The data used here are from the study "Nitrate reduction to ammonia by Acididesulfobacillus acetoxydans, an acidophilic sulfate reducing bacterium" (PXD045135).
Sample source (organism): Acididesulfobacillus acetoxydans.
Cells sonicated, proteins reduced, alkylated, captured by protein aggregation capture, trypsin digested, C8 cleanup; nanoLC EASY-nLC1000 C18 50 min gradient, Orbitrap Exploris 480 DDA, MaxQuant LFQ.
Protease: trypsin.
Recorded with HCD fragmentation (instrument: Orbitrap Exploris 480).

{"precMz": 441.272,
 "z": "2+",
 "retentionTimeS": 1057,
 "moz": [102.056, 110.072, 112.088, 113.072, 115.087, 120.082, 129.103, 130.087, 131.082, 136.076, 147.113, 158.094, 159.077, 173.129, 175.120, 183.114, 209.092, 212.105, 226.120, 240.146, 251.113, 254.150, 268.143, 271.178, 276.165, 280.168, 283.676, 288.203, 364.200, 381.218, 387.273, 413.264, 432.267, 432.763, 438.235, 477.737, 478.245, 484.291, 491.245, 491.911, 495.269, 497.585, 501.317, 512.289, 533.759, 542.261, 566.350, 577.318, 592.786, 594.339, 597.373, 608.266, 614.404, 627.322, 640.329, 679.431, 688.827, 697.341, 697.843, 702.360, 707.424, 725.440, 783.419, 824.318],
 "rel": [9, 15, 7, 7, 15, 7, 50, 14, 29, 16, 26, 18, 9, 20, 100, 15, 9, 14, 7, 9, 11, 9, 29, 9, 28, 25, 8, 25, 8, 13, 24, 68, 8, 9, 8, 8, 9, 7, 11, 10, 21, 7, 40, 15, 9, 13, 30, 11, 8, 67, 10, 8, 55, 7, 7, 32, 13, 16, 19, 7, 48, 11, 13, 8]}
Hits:
* [Gln->pyro-Glu]-QRLNVLR, firm, 99%
Modifications: cyclisation to pyroglutamate on the N-terminus; Molecular formula: C38H68N14O10; Calculated mass: 880.5243 Da; Organism: Acididesulfobacillus acetoxydans; Neutral mass: 880.529 Da; Order not fixed by the main ion series: Q1-R2
Peak identities: imm. R-NH3 at 112.09 | y1-NH3 at 158.09 | y1 at 175.12 | a2 at 240.15 | b2-NH3 at 251.11 | b2 at 268.14 | y2-NH3 at 271.18 | y2 at 288.20 | b3-NH3 at 364.20 | y3 at 387.27 | p-H2O(2+) at 432.27 | p-NH3(2+) at 432.76 | b4-NH3 at 478.25 | y4-NH3 at 484.29 | b4 at 495.27 | y4 at 501.32 | b5-NH3 at 577.32 | b5 at 594.34 | y5-NH3 at 597.37 | y5 at 614.40 | a6 at 679.43 | b6 at 707.42